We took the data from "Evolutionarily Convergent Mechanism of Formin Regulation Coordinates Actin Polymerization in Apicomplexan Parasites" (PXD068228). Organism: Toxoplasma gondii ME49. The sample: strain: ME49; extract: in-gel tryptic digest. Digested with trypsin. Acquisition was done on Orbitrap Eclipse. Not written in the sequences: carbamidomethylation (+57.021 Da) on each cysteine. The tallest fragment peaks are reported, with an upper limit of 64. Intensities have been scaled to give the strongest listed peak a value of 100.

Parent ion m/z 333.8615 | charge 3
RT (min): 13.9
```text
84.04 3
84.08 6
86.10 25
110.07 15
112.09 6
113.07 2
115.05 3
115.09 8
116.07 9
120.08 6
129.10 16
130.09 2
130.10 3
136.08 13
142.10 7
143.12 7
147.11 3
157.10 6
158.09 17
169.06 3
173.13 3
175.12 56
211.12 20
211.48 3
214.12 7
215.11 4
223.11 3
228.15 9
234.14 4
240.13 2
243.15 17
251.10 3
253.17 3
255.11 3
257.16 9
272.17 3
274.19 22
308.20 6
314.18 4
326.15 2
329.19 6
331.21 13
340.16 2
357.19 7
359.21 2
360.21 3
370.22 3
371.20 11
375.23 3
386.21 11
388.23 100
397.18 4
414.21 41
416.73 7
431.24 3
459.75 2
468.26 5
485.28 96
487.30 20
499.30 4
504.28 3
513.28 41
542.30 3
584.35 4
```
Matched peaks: 84.04 [imm. E-H2O], 112.09 [imm. R-NH3], 115.05 [internal GG], 129.10 [internal GV-CO], 157.10 [internal GV], 158.09 [y1-NH3+], 175.12 [y1+], 211.12 [b2-NH3+], 214.12 [internal VGG], 228.15 [b2+], 257.16 [y2-NH3+], 274.19 [y2+], 314.18 [y3-NH3+], 329.19 [a3+], 331.21 [y3+], 340.16 [b3-NH3+], 357.19 [b3+], 370.22 [y4-H2O+], 371.20 [y4-NH3+], 386.21 [a4+], 388.23 [y4+], 397.18 [b4-NH3+], 414.21 [b4+], 485.28 [a5+], 487.30 [y5+], 513.28 [b5+]
ID: AREGVVGGVR
Match confidence: 0.99
Mods: none
Calculated mass: 998.5621 Da
Intensity explained: 72%
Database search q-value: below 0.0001
Protein match: Rhoptry protein ROP1 (ROP1, A0A125YP48)
Order not fixed by the main ion series: A1-R2